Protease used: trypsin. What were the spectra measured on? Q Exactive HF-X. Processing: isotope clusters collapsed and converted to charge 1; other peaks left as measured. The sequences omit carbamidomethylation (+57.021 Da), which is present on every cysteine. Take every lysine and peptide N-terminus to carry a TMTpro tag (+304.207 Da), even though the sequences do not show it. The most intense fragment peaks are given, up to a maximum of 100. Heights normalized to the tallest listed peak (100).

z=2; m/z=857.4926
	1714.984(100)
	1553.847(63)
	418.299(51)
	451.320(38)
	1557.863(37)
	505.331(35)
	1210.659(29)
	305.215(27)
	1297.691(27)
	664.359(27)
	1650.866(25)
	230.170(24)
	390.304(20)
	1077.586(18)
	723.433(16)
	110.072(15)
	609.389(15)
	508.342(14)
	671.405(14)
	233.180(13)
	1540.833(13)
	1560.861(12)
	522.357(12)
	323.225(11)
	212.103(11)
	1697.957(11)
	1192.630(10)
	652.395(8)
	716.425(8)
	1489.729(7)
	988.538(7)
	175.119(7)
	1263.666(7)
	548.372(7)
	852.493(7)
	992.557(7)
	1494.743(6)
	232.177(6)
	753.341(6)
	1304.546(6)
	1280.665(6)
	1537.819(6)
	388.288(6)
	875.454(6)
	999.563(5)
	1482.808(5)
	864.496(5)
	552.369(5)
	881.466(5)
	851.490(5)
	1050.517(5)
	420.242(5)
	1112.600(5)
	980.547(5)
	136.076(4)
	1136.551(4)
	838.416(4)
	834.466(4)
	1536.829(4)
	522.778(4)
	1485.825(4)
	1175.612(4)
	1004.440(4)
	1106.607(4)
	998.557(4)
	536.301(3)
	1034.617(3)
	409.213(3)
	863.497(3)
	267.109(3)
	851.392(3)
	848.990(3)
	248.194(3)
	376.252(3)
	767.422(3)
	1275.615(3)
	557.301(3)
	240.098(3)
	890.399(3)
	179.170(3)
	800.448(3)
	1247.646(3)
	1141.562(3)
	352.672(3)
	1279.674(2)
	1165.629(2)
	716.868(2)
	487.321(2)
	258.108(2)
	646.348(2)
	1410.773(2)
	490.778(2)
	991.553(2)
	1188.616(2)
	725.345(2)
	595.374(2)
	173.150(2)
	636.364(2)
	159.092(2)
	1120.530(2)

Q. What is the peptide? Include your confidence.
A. ISPNFQNSAK
Match confidence: 99%

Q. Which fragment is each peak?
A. {"305.215": "intact tag", "390.304": "a(1)", "418.299": "b(1)", "451.320": "y(1)", "487.321": "b(2)-H2O", "490.778": "y(6)-H2O(2+)", "505.331": "b(2)", "522.357": "y(2)", "609.389": "y(3)", "716.425": "b(4)", "723.433": "y(4)", "834.466": "y(5)-NH3", "851.490": "y(5)", "863.497": "b(5)", "980.547": "y(6)-H2O", "991.553": "b(6)", "998.557": "y(6)", "1112.600": "y(7)", "1175.612": "b(8)-NH3", "1192.630": "b(8)", "1263.666": "b(9)"}

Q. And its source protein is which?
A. Uncharacterized protein KIAA1143 homolog (KIAA1143, A0A9F2R773), residues 125 to 134.

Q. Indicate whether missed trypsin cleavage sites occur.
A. Zero missed sites.

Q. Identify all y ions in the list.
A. y1, y2, y3, y4, y5, y6 and y7.